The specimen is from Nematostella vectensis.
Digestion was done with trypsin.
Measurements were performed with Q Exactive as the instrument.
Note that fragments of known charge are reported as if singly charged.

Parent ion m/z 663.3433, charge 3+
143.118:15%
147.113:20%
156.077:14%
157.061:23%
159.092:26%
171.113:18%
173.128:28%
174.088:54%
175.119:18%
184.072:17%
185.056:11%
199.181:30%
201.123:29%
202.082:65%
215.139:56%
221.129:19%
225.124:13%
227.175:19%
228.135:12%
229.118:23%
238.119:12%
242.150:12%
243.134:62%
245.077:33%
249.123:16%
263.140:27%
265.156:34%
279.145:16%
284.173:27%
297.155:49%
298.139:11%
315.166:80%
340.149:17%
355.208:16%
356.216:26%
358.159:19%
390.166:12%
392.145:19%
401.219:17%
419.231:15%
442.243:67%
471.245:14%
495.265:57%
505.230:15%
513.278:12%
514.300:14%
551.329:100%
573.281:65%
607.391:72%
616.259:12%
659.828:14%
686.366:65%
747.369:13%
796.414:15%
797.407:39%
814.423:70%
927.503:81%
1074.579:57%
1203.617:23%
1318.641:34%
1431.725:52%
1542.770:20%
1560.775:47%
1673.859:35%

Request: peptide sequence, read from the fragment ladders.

Neutral precursor mass: 1987.008 Da, from m/z 663.3433 at charge 3+.

y ladder (C-terminus first), start = water + proton (19.018):
y1 147.113: +128.095 = K
y2 284.173: +137.060 = H
y3 355.208: +71.035 = A
y4 442.243: +87.035 = S
y5 573.281: +131.038 = M
y6 686.366: +113.085 = L/I
y7 814.423: +128.057 = Q
y8 927.503: +113.080 = L/I
y9 1074.579: +147.076 = F
y10 1203.617: +129.038 = E
y11 1318.641: +115.024 = D
y12 1431.725: +113.084 = L/I
y13 1560.775: +129.050 = E
y14 1673.859: +113.084 = L/I
From the last y ion to the whole peptide (MH+): 314.16 = a mass that would fit K + W, or Q + W

b ladder (N-terminus first), start = proton (1.007):
b2 202.082: +201.075 = a mass that would fit N + S
b3 315.166: +113.084 = L/I

So far the sequence reads <201.075>LLELDEFLQLMSAHK, with masses in place of the unread parts. Mass does not tell L from I, so L stands for either.

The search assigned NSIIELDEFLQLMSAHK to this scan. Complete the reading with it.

201.075 = NS (calculated 201.075)
Peptide mass: 1987.008 Da (calculated).

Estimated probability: 0.99
Explained peaks:
147.113  y1
284.173  y2
355.208  y3
442.243  y4
573.281  y5
686.366  y6
814.423  y7
927.503  y8
1074.579  y9
1203.617  y10
1318.641  y11
659.828  y11^2
1431.725  y12
1560.775  y13
1673.859  y14
202.082  b2
315.166  b3
796.414  y7-18
797.407  y7-17
1542.770  y13-18
184.072  b2-18
185.056  b2-17
297.155  b3-18
298.139  b3-17
174.088  a2
173.128  int. SI-28
199.181  int. II-28
201.123  int. SI
215.139  int. IE-28
225.124  int. IE-18
227.175  int. II
229.118  int. LD
242.150  int. LQ
243.134  int. IE
245.077  int. DE
340.149  int. ELD-18
356.216  int. IIE
358.159  int. ELD
392.145  int. DEF
471.245  int. IELD
505.230  int. LDEF